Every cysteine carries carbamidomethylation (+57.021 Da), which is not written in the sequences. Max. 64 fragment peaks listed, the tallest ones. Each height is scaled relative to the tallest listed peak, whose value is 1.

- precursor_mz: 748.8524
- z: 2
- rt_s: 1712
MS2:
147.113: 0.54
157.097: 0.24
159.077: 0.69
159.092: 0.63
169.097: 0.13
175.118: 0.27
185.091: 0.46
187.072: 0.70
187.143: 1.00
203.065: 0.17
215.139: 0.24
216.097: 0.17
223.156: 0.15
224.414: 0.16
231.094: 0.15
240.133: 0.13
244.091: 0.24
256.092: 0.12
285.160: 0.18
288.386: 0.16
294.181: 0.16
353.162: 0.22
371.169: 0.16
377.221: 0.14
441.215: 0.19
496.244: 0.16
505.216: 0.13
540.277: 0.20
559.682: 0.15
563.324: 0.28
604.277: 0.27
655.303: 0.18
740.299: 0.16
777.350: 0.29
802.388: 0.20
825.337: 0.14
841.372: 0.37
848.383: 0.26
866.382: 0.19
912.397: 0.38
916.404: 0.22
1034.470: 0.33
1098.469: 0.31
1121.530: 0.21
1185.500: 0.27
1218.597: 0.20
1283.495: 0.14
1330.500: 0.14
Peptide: TLPSWATEDTM[+15.9949]TK (firm, 99%)
Modifications: oxidation on M11
Elemental formula: C64H101N15O24S
Calculated monoisotopic mass: 1495.6865 Da
Bond coverage: 8 of 12
Protein: Prostatic acid phosphatase (ACP3, P15309)
Neutral mass: 1495.690 Da
Termini: one end was not made by the enzyme
Residues the ladder does not order: T1-L2, E8-D9, T10-T12
Peaks accounted for:
- a2+, 187.14
- imm. W, 159.09
- y1+, 147.11
- y8+, 912.40
- y7+, 841.37
- y9-CH4SO+, 1034.47
- y9+, 1098.47
- y10+, 1185.50
- b2+, 215.14
- int. PSW-H2O, 353.16
- int. PSW, 371.17
- b3-H2O+, 294.18
- y4+, 496.24
- y6+, 740.30

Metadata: The sample was taken from Homo sapiens. The study compares the proteome of whole ejaculate with the proteomes of seminal plasma and spermatozoa separated from the same ejaculate. The aim is to judge whether ejaculate can serve as a simple specimen for protein markers of male fertility. Semen came from three healthy normozoospermic fertile donors; each fraction was measured by label-free shotgun proteomics with technical replicate injections. Conditions of this sample: material: whole ejaculate; clinical group: healthy normozoospermic fertile. Digested with trypsin. Instrument | Q Exactive HF.